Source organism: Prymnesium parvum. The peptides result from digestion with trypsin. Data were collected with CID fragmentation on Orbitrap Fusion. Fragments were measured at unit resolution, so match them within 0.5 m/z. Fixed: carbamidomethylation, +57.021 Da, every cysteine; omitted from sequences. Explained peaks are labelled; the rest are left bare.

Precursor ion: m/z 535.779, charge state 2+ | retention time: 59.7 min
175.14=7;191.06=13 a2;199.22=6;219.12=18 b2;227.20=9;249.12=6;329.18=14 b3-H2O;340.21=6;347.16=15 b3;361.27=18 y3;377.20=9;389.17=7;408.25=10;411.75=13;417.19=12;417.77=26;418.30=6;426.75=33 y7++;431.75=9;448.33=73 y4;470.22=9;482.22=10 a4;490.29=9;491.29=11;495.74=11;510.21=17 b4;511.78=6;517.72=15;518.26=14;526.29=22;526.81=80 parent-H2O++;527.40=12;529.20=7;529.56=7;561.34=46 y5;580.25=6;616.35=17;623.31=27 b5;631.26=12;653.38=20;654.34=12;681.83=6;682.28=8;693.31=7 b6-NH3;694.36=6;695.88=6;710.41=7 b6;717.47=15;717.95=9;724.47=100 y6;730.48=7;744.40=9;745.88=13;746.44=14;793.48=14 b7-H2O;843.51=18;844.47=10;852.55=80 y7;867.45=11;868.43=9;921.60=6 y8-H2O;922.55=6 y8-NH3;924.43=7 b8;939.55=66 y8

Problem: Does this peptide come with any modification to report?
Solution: No, there is none to report.

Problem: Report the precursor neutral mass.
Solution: Subtract 1.00728 from the m/z and multiply the result by 2: 1069.543 Da.

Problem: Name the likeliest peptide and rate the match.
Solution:
1. MSQYLSTLK, confident

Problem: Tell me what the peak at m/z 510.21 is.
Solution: m/z 510.21 is identified as b4, representing the first 4 residues (MSQY), charge 1+.

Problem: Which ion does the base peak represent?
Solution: Peak at m/z 724.47, assigned y6: the last 6 residues (YLSTLK), charge 1+.

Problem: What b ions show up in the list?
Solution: b2, b3, b4, b5, b6 and b8.

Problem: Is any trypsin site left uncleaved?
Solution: It has none.